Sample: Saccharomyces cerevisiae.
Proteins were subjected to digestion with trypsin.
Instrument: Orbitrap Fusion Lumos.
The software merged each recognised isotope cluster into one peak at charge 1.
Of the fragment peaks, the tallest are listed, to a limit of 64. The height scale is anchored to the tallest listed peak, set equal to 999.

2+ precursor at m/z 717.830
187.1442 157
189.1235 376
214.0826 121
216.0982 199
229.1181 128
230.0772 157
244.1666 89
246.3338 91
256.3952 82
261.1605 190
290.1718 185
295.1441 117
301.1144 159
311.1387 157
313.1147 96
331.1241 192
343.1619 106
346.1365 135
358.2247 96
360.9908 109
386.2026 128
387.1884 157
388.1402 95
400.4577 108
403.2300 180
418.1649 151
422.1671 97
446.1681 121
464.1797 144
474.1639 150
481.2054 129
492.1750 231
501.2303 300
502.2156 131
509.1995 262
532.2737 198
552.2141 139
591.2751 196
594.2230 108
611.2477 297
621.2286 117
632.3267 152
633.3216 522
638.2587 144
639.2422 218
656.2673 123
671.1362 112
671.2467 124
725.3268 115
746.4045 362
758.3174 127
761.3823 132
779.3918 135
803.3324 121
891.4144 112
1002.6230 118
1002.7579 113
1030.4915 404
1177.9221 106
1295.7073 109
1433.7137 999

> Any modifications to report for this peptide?
No reportable modification.

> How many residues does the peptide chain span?
The peptide has 13 residues.

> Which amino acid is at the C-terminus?
It is leucine or isoleucine (L/I).

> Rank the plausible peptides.
SSGNYFFLDNTGI (99%)

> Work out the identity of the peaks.
189.1235,y2
214.0826,b3-H2O
290.1718,y3
313.1147,int. DNT-H2O
331.1241,int. DNT
343.1619,int. LDN
346.1365,b4
386.2026,y4-H2O
387.1884,y4-NH3
422.1671,int. SGNY
481.2054,a5
492.1750,b5-NH3
501.2303,y5-H2O
502.2156,y5-NH3
509.1995,b5
632.3267,y6
638.2587,b6-H2O
639.2422,b6-NH3
656.2673,b6
761.3823,y7-H2O
779.3918,y7
803.3324,b7

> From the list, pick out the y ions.
y2, y3, y6 and y7.